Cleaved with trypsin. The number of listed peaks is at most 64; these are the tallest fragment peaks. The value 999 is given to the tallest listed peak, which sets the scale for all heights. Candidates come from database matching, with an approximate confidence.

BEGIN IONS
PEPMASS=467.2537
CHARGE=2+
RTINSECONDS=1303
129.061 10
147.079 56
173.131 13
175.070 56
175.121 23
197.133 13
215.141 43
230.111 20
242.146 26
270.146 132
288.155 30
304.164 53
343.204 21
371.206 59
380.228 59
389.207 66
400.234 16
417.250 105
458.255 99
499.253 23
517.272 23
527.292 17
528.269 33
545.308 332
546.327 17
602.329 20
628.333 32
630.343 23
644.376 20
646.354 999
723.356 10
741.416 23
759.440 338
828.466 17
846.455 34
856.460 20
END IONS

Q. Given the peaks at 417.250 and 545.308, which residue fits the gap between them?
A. The residue matching the gap of 128.058 is glutamine (Q), residue mass 128.059.

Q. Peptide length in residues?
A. The peptide has 8 residues.

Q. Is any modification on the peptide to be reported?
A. No, there is none to report.

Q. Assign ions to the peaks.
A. a(2) = 147.079, b(2) = 175.070, y(1) = 175.121, internal IT-H2O = 197.133, internal IT = 215.141, internal TQ = 230.111, b(3)-H2O = 270.146, b(3) = 288.155, y(2) = 304.164, internal ITQ = 343.204, b(4)-H2O = 371.206, y(6) 2+ = 380.228, b(4) = 389.207, y(3)-NH3 = 400.234, y(3) = 417.250, precursor-H2O 2+ = 458.255, b(5)-H2O = 499.253, b(5) = 517.272, y(4)-H2O = 527.292, y(4)-NH3 = 528.269, y(4) = 545.308, y(5)-H2O = 628.333, b(6) = 630.343, y(5) = 646.354, y(6)-H2O = 741.416, y(6) = 759.440, y(7)-H2O = 828.466, y(7) = 846.455

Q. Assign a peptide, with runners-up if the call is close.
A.
1. SSITQIER, probability 99%